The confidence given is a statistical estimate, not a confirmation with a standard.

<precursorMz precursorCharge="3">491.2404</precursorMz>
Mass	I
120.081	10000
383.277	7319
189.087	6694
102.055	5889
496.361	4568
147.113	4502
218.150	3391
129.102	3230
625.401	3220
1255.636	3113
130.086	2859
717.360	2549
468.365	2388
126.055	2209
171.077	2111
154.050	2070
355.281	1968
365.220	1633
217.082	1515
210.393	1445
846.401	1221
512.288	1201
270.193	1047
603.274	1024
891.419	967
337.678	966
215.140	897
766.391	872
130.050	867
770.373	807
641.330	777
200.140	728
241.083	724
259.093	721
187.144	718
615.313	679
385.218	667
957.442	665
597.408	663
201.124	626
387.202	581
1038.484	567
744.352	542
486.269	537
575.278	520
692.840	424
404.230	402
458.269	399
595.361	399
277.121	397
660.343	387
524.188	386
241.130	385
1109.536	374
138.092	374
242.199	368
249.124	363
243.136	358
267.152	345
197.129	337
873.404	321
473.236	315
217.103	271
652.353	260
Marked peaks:
  147.11 y_1 +K
  218.15 y_2 +A
  365.22 y_3 +F
  512.29 y_4 +F
  641.33 y_5 +E
  770.37 y_6 +E
  1255.64 y_10
  692.84 y_11++ +E
  217.08 b_2 +SE
  603.27 b_5 +TRE
  129.10 y_1-H2O
  130.09 y_1-NH3
  200.14 y_2-H2O
  201.12 y_2-NH3
  189.09 a_2
  575.28 a_5
  385.22 int REV
  387.20 int ETR
  486.27 int TREV
  102.06 Imm-E
  120.08 Imm-F
Peptide matches:
* SETREVEEFFAK - very strong, 99%
Modifications: none | Elemental formula: C65H98N16O23 | Calculated monoisotopic mass: 1470.6991 Da | Error: +0.2 ppm | Intensity explained: 51% | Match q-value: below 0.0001 | Source protein: Adenylosuccinate lyase (purB, P12047) | Residues: 246-257 | Residues whose order the peaks leave open: T3-E5

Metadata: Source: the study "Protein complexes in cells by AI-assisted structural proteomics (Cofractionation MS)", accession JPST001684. Sample organism: Bacillus subtilis subsp. subtilis str. 168. Recorded for this sample: strain: 168. The protein sample was treated with trypsin for digestion. The instrument was Q Exactive.